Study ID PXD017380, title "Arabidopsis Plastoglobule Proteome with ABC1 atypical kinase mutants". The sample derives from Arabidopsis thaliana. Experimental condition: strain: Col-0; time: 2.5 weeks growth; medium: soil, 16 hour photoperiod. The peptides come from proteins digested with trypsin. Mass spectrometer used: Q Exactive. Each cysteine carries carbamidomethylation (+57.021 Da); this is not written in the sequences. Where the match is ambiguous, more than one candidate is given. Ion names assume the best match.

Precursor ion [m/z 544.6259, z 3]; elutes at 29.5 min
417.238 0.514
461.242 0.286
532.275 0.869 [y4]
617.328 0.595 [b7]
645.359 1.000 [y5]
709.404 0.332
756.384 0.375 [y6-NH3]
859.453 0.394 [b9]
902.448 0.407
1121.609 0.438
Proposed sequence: VGKSSSALEQLDIER
Certainty: fairly high, 90%
Alternatives: none found
Modifications: none; Calculated mass: 1630.8526 Da; Precursor error: +2.0 ppm; Bonds covered: 4 of 14; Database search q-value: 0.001; Precursor neutral mass: 1630.856 Da; Residues whose order the peaks leave open: V1-A7, L8-E9, D12-R15